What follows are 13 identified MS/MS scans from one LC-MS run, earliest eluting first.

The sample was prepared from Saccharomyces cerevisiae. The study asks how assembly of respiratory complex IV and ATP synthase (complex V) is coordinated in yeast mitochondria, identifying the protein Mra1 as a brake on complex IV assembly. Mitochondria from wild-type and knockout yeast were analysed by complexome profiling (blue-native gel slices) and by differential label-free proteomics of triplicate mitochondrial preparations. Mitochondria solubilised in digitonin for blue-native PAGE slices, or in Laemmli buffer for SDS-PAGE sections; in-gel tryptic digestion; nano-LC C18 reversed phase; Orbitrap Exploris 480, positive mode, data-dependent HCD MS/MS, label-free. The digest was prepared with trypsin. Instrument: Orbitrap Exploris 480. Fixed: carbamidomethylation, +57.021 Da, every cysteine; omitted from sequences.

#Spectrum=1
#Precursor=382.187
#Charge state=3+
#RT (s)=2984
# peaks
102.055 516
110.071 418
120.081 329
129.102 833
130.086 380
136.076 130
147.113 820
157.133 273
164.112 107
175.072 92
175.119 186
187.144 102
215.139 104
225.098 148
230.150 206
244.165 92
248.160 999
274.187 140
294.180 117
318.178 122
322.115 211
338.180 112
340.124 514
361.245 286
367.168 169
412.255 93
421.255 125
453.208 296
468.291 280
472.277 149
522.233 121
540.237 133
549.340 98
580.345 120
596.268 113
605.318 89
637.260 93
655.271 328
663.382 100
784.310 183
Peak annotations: 147.11: y1, 248.16: y2, 361.25: y3, 605.32: y5, 340.12: b3, 453.21: b4, 540.24: b5, 655.27: b6, 784.31: b7, 129.10: y1-H2O, 130.09: y1-NH3, 230.15: y2-H2O, 472.28: y4-H2O, 322.12: b3-H2O, 522.23: b5-H2O, 637.26: b6-H2O, 175.07: a2, 187.14: internal-IT-CO, 215.14: internal-IT, 225.10: internal-SH, 338.18: internal-SHI, 102.06: Imm-E, 110.07: Imm-H
Suggested sequence: DSHISDEITK [99%]
Share of listed intensity explained: 73%

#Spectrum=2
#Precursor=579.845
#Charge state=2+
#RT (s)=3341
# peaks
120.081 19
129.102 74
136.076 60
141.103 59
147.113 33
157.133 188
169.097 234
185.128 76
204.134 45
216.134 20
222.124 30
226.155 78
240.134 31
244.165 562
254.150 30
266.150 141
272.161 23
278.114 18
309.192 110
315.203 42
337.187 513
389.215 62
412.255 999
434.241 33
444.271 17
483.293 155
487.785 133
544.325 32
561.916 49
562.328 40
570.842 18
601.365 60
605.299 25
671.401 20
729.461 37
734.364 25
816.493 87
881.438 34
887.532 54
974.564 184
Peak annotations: 147.11: y1, 204.13: y2, 389.22: y4, 601.37: y6, 729.46: y7, 816.49: y8, 887.53: y9, 444.27: y9 2+, 974.56: y10, 487.79: y10 2+, 544.33: y11 2+, 185.13: b2, 272.16: b3, 671.40: b7, 129.10: y1-H2O, 254.15: b3-H2O, 157.13: a2, 244.17: a3, 570.84: parent-H2O 2+
Suggested sequence: ALSASKLVGQGK [99%]
Share of listed intensity explained: 39%

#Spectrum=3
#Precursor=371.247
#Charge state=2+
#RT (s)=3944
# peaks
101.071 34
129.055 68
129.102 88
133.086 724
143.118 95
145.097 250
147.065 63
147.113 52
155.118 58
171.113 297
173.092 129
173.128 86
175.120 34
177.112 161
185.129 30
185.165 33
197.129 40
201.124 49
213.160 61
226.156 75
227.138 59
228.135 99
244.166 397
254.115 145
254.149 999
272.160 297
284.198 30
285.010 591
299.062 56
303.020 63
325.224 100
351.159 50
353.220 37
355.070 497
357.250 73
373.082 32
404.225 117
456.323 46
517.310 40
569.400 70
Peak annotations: 147.11: y1, 244.17: y2, 357.25: y3, 456.32: y4, 569.40: y5, 173.09: b2, 129.10: y1-H2O, 226.16: y2-H2O, 227.14: y2-NH3, 145.10: a2
Suggested sequence: TAIVIPK [95%]
Share of listed intensity explained: 20%

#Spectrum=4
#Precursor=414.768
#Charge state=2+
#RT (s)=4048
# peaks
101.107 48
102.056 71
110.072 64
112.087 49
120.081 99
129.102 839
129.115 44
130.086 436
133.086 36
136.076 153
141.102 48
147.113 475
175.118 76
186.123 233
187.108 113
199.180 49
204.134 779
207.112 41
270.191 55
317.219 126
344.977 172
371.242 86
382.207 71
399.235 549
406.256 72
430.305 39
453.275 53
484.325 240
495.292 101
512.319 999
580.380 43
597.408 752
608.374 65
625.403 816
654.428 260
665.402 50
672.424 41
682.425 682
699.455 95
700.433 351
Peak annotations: 147.11: y1, 204.13: y2, 317.22: y3, 430.31: y4, 672.42: y6, 270.19: b2, 399.24: b3, 512.32: b4, 625.40: b5, 682.43: b6, 129.10: y1-H2O, 130.09: y1-NH3, 186.12: y2-H2O, 187.11: y2-NH3, 382.21: b3-NH3, 495.29: b4-NH3, 608.37: b5-NH3, 665.40: b6-NH3, 129.12: a1, 371.24: a3, 484.33: a4, 597.41: a5, 654.43: a6, 406.26: parent-NH3 2+, 101.11: Imm-K, 102.06: Imm-E, 112.09: Imm-R-NH3
Suggested sequence: RLELLGK [99%]
Share of listed intensity explained: 86%

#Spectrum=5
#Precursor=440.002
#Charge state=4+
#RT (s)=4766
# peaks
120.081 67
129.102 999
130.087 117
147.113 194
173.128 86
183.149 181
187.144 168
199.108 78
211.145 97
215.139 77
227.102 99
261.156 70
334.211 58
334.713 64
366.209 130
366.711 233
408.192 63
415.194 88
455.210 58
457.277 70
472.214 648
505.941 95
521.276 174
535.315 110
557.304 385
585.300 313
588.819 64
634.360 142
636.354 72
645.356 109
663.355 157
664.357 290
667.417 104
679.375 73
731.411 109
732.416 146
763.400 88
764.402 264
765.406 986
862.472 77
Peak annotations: 147.11: y1, 634.36: y5, 763.40: y6, 862.47: y7, 588.82: y10 2+, 645.36: y11 2+, 505.94: y13 3+, 129.10: y1-H2O, 130.09: y1-NH3, 636.35: y11-H2O 2+
Suggested sequence: IKPEIDAKVEEMVKK [90%]
Share of listed intensity explained: 26%
Probably mixed in: REEGIPLLM(+15.99)NK, charge 3, m/z 439.24; its peaks: 261.16: y2, 408.19: y3, 415.19: b3, 472.21: b4, 521.28: y4, 585.30: b5, 731.41: y6

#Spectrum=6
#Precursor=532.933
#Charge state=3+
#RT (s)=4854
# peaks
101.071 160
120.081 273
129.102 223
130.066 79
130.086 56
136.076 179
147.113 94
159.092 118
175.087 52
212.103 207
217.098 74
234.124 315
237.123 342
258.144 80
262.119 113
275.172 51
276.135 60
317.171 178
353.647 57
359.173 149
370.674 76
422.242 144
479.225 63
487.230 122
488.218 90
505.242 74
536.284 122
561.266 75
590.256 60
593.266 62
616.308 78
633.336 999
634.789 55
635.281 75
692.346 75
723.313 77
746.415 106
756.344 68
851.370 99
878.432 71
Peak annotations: 147.11: y1, 275.17: y2, 422.24: y3, 536.28: y4, 633.34: y5, 317.17: y5 2+, 746.42: y6, 262.12: b2, 505.24: b4, 723.31: b6, 851.37: b7, 129.10: y1-H2O, 130.09: y1-NH3, 258.14: y2-NH3, 616.31: y5-NH3, 487.23: b4-H2O, 488.22: b4-NH3, 353.65: b6-NH3 2+, 234.12: a2, 212.10: internal-PN, 276.14: internal-FQ, 359.17: internal-PNF, 101.07: Imm-Q, 120.08: Imm-F
Suggested sequence: NFDKM(+15.99)AQIPNFQK [99%]
Share of listed intensity explained: 72%

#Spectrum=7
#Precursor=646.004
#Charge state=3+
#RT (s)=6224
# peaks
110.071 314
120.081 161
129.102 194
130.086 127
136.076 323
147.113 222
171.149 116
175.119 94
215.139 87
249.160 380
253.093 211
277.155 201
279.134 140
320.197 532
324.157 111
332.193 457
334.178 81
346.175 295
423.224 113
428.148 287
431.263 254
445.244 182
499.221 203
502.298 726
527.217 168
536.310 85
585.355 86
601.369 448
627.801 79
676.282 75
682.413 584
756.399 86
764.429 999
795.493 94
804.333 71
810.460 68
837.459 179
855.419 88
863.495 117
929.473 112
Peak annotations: 147.11: y1, 585.36: y5, 682.41: y6, 795.49: y7, 253.09: b2, 676.28: b5, 804.33: b6, 627.80: b10 2+, 129.10: y1-H2O, 130.09: y1-NH3, 324.16: internal-PPE, 423.22: internal-PPEV, 536.31: internal-PPEVL, 110.07: Imm-H, 136.08: Imm-Y
Suggested sequence: DHM(+15.99)YLQLSHLPPEVLK [90%]
Share of listed intensity explained: 29%

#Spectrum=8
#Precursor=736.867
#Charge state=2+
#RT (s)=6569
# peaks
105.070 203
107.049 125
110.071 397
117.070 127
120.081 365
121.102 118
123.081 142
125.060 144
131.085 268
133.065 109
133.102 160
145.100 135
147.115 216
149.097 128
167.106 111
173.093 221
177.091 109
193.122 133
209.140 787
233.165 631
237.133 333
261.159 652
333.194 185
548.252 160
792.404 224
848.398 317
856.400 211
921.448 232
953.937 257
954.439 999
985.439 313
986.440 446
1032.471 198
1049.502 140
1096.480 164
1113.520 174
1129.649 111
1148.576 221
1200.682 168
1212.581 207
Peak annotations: 147.12: y1, 333.19: y2, 856.40: y7, 985.44: y8, 1113.52: y9, 1212.58: y10, 261.16: b2, 792.40: y7-CH4SO, 921.45: y8-CH4SO, 1096.48: y9-NH3, 548.25: y9-H2O 2+, 1148.58: y10-CH4SO, 233.17: a2, 120.08: Imm-F
Suggested sequence: IFVQEGM(+15.99)ATFWK [99%]
Share of listed intensity explained: 38%

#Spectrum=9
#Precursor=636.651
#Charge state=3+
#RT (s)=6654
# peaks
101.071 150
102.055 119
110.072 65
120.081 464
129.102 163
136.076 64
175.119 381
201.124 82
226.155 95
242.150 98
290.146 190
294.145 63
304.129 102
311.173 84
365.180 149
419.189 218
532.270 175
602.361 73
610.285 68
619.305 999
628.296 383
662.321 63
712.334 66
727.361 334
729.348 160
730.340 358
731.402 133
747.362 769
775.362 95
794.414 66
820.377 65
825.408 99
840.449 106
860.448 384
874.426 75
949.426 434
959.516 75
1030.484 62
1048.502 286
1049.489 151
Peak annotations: 175.12: y1, 290.15: y2, 532.27: y4, 619.31: y5, 747.36: y6, 860.45: y7, 959.52: y8, 419.19: b4, 662.32: b6, 820.38: b8, 949.43: b9, 1048.50: b10, 729.35: y6-H2O, 730.34: y6-NH3, 365.18: y6-H2O 2+, 304.13: b3-H2O, 1030.48: b10-H2O, 294.15: a3, 201.12: internal-SI, 226.16: internal-PK, 242.15: internal-LQ, 628.30: internal-PKDGTE, 101.07: Imm-Q, 102.06: Imm-E, 120.08: Imm-F
Suggested sequence: SSFPKDGTEVLQSIEDR [99%]
Share of listed intensity explained: 79%

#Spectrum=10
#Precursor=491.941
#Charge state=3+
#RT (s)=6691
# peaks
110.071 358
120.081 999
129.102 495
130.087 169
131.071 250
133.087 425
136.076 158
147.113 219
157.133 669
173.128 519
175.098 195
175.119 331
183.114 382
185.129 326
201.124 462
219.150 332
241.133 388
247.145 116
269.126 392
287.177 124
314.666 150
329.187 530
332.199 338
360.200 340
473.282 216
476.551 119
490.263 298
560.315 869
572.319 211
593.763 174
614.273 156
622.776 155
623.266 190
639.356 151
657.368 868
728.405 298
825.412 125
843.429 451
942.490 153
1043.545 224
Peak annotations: 175.12: y1, 360.20: y3, 473.28: y4, 560.32: y5, 657.37: y6, 329.19: y6 2+, 728.41: y7, 843.43: y8, 942.49: y9, 1043.55: y10, 185.13: b2, 332.20: b3, 639.36: y6-H2O, 825.41: y8-H2O, 157.13: a2, 173.13: internal-VT-CO, 183.11: internal-VT-H2O, 201.12: internal-VT, 219.15: internal-FV-CO, 247.15: internal-FV, 120.08: Imm-F
Suggested sequence: ALFVTVDAPSLGQR [99%]
Share of listed intensity explained: 65%

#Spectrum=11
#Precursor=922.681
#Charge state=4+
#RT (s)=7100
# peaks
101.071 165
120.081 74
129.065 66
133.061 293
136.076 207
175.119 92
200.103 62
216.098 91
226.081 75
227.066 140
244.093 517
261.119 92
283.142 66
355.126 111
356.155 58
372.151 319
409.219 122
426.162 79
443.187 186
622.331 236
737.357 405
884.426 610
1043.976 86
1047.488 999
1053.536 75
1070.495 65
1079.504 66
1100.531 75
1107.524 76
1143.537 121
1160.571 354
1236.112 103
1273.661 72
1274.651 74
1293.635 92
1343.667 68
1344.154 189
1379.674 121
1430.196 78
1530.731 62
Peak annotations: 175.12: y1, 409.22: y3, 622.33: y5, 737.36: y6, 884.43: y7, 1047.49: y8, 1160.57: y9, 1273.66: y10, 244.09: b2, 372.15: b3, 443.19: b4, 1143.54: y9-NH3, 226.08: b2-H2O, 227.07: b2-NH3, 355.13: b3-NH3, 426.16: b4-NH3, 216.10: a2, 129.07: internal-AG, 200.10: internal-QA, 101.07: Imm-Q, 120.08: Imm-F, 136.08: Imm-Y
Suggested sequence: DQQAGESNTATDTGVIHKSDEETLIYFDNVYAR [90%]
Share of listed intensity explained: 75%

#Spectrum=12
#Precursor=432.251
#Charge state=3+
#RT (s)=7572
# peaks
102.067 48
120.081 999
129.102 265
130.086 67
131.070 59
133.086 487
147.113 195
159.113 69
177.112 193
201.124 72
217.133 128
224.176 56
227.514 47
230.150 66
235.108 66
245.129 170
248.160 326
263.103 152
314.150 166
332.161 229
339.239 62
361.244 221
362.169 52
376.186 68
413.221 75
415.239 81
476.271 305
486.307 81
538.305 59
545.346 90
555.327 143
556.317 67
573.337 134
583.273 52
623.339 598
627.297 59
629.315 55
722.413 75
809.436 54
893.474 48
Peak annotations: 147.11: y1, 248.16: y2, 361.24: y3, 476.27: y4, 623.34: y5, 722.41: y6, 809.44: y7, 339.24: b3, 486.31: b4, 573.34: b5, 129.10: y1-H2O, 130.09: y1-NH3, 230.15: y2-H2O, 224.18: b2-H2O, 555.33: b5-H2O, 556.32: b5-NH3, 545.35: a5, 217.13: internal-PF-CO, 235.11: internal-FS, 245.13: internal-PF, 263.10: internal-FD, 314.15: internal-PFS-H2O, 332.16: internal-PFS, 362.17: internal-VFD, 376.19: internal-FDL, 120.08: Imm-F
Suggested sequence: KLPFSVFDLTK [99%]
Share of listed intensity explained: 78%

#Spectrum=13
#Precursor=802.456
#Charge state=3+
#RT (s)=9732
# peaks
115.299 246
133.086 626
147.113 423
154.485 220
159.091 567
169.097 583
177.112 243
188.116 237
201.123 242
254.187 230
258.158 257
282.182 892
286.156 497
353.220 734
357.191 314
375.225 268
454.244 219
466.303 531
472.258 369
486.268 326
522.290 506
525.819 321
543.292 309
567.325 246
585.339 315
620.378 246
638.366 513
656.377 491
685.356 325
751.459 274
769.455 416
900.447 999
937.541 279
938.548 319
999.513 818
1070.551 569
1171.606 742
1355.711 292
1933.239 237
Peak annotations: 147.11: y1, 375.23: y3, 188.12: y3 2+, 522.29: y4, 685.36: y5, 900.45: y7, 999.51: y8, 1070.55: y9, 1171.61: y10, 1355.71: y12, 201.12: b2, 486.27: b4, 585.34: b5, 656.38: b6, 769.46: b7, 937.54: b9, 282.18: b3-H2O, 567.33: b5-H2O, 638.37: b6-H2O, 751.46: b7-H2O, 169.10: internal-PA, 258.16: internal-VW-CO, 286.16: internal-VW, 353.22: internal-ALPA, 357.19: internal-WVA, 466.30: internal-PAIAL, 472.26: internal-SVWV, 159.09: Imm-W, 938.55: b9 13C
Suggested sequence: ISVWVALPAIALTAVNTYFVEK [99%]
Share of listed intensity explained: 82%